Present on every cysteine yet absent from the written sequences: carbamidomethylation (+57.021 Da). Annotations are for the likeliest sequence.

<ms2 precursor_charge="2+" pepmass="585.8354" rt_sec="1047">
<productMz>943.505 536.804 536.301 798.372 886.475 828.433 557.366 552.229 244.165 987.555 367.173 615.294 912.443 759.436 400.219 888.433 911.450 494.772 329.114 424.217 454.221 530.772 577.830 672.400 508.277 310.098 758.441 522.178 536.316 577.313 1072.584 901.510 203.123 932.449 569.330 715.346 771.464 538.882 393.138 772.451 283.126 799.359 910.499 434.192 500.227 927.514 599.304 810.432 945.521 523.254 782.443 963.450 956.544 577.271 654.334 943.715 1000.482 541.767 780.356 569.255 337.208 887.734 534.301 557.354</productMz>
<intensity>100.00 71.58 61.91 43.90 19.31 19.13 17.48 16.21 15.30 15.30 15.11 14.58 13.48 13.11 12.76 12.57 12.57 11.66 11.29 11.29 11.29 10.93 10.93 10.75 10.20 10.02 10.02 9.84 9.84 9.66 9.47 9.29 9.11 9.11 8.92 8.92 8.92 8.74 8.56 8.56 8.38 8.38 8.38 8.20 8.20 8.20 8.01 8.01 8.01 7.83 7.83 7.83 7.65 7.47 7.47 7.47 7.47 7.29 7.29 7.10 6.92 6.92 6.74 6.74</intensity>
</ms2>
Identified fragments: nothing assigned
Peptide: unknown
Observed mass: 1169.656 Da

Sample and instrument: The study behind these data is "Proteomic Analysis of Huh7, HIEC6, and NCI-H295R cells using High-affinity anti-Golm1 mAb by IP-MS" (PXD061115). Sample from Homo sapiens. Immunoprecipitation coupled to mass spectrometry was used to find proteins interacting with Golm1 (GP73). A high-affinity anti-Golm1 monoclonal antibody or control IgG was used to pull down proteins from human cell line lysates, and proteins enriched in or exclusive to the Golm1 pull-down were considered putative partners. Conditions of this sample: strain: HIEC-6; treatment: anti-Golm1 (GP73) antibody pull-down; extract: immunoprecipitation. Digestion protease: trypsin. MS/MS acquired on Bruker Daltonics timsTOF series.